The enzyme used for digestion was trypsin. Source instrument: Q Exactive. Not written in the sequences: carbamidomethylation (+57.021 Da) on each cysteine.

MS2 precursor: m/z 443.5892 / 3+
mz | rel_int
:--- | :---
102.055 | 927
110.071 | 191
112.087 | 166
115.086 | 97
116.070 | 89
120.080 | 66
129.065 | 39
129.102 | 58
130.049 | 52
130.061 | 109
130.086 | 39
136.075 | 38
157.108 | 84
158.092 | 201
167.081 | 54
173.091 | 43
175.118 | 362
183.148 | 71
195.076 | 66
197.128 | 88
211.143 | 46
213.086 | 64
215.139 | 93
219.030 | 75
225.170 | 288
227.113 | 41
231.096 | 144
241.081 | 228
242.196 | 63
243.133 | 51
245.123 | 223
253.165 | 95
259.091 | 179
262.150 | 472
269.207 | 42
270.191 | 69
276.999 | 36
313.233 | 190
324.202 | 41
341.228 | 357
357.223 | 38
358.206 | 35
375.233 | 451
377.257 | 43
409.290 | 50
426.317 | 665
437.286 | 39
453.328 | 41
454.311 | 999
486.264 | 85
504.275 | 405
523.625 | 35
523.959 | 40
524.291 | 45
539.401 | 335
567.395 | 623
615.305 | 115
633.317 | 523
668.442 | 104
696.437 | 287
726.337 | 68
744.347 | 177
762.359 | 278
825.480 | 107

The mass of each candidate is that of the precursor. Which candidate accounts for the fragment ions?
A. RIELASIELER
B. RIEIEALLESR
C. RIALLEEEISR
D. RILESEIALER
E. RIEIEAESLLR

C, RIALLEEEISR. How many b and y ions match? 2 for A, 5 for B, 12 for C, 2 for D and 2 for E.

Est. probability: 99%
Fragment matches: 175.118 y1, 262.150 y2, 375.233 y3, 504.275 y4, 633.317 y5, 762.359 y6, 270.191 b2, 341.228 b3, 454.311 b4, 567.395 b5, 696.437 b6, 825.480 b7, 157.108 y1-18, 158.092 y1-17, 245.123 y2-17, 357.223 y3-18, 358.206 y3-17, 486.264 y4-18, 615.305 y5-18, 744.347 y6-18, 253.165 b2-17, 324.202 b3-17, 437.286 b4-17, 242.196 a2, 313.233 a3, 426.317 a4, 539.401 a5, 668.442 a6, 215.139 internal-LE-28, 231.096 internal-EE-28, 241.081 internal-EE-18, 243.133 internal-LE, 259.091 internal-EE, 102.055 immonium E, 112.087 immonium R-17